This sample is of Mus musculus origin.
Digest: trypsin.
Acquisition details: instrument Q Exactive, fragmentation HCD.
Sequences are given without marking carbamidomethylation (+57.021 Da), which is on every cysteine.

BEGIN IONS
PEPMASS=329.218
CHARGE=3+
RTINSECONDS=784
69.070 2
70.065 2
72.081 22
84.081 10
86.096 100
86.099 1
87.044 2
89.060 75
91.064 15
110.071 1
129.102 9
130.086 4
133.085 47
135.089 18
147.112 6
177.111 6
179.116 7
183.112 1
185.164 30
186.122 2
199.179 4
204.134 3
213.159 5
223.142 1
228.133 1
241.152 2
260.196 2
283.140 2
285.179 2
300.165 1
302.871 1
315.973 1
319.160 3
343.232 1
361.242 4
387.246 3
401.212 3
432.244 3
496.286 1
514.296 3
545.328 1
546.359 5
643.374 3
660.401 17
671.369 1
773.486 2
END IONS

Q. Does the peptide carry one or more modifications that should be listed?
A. No.

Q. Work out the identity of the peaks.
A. 147.112 y1 +K | 260.196 y2 +L | 361.242 y3 +T | 546.359 y5 +GK | 660.401 y6 +N | 773.486 y7 +I | 387.246 y7^2+ | 213.159 b2 +LV | 129.102 y1-18 | 130.086 y1-17 | 343.232 y3-18 | 643.374 y6-17 | 185.164 a2 | 186.122 internal-GK | 228.133 internal-IN | 300.165 internal-NGK | 401.212 internal-NGKT | 72.081 imm. V | 84.081 imm. K-17 | 86.096 imm. L/I

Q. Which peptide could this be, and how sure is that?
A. LVINGKTLK
Confidence: 0.99

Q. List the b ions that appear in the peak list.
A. b2.

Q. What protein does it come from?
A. Immunoglobulin G-binding protein G (spg, P06654, Streptococcus sp.), residues 301 to 309.